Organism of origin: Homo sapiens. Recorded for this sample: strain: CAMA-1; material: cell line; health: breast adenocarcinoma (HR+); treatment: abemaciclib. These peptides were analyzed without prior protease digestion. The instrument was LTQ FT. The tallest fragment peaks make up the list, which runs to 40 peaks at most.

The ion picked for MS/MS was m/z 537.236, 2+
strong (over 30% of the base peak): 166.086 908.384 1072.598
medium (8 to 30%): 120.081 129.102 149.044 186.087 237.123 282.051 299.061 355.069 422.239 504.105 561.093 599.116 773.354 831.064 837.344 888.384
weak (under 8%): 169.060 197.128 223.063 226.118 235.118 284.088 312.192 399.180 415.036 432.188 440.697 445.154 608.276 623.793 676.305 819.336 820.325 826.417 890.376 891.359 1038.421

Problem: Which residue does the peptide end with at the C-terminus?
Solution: Phenylalanine (F).

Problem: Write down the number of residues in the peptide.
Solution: 10 residues in total.

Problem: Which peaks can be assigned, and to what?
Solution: 166.086: y1 +F; 237.123: y2 +A; 676.305: y6; 773.354: y7 +P; 888.384: y8 +D; 186.087: b2 +GQ; 837.344: b8; 908.384: b9 +A; 169.060: b2-17; 284.088: b3-17; 819.336: b8-18; 820.325: b8-17; 890.376: b9-18; 891.359: b9-17; 235.118: int. PH; 608.276: int. PHSSQA; 120.081: F immonium

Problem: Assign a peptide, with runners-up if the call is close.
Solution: GQDPHSSQAF
Assignment confidence: 99%
Competing matches: none found

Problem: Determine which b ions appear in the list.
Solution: b2, b8 and b9.

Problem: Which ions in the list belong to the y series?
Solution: y1, y2, y6, y7 and y8.